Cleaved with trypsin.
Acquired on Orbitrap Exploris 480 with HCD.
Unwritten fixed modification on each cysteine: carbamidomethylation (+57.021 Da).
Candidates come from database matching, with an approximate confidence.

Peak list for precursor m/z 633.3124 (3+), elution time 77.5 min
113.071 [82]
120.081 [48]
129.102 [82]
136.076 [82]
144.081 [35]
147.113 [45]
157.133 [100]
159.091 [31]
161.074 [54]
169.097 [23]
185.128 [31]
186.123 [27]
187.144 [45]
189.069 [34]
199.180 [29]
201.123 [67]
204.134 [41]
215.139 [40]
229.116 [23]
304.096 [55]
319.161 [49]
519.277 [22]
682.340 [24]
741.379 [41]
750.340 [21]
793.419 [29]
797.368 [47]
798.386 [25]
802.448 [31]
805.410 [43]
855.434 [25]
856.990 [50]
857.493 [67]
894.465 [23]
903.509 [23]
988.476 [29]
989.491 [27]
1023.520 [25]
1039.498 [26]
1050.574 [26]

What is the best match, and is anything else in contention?
GMDLGTGKDLIDYTVN[Deamidated]GK (confidence 99%)

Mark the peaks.
147.113 → y1
204.134 → y2
319.161 → y3
519.277 → y5
682.340 → y6
797.368 → y7
741.379 → y14++
855.434 → y16++
189.069 → b2
304.096 → b3
988.476 → b10
129.102 → y1-H2O
186.123 → y2-H2O
161.074 → a2
136.076 → Y immonium

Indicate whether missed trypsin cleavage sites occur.
1, namely after K8.